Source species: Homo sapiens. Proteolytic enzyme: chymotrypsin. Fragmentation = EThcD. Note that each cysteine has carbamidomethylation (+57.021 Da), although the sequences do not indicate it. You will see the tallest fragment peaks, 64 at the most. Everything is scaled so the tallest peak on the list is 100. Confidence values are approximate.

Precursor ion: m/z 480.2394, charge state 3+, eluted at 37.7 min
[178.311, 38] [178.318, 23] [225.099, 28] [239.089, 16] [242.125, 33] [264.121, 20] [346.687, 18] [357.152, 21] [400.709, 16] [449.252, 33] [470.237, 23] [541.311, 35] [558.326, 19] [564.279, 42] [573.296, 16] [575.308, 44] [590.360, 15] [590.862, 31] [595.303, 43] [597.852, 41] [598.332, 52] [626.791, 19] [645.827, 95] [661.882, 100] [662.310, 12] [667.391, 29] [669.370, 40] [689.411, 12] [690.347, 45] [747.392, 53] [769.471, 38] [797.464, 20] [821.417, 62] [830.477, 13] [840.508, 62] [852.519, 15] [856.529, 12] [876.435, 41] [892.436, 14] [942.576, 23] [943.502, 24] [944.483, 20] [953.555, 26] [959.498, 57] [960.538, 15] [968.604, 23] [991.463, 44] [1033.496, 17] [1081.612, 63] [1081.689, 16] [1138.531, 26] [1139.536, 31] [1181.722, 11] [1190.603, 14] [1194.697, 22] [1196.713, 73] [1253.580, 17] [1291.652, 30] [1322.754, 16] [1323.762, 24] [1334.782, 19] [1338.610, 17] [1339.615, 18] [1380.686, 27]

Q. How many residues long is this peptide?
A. Its length is 12 residues.

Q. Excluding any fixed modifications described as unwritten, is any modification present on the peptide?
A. No, nothing to report.

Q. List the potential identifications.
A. VANFDEKDPRTF
How sure: 0.99

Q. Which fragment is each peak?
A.
c(4)	449.252
int DPRT	470.237
c(5)	564.279
c(10)++	595.303
z(10)++	626.791
c(11)++	645.827
z(11)++	662.310
z(6)	747.392
c(7)	821.417
z(7)	876.435
z(8)	991.463
c(9)	1033.496
z(9)	1138.531
z(9)+H	1139.536
z(10)+H	1253.580

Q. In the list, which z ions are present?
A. z6, z7, z8, z9, z10 and z11.

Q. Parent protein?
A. Rab GDP dissociation inhibitor beta (GDI2, P50395), residues 147 to 158.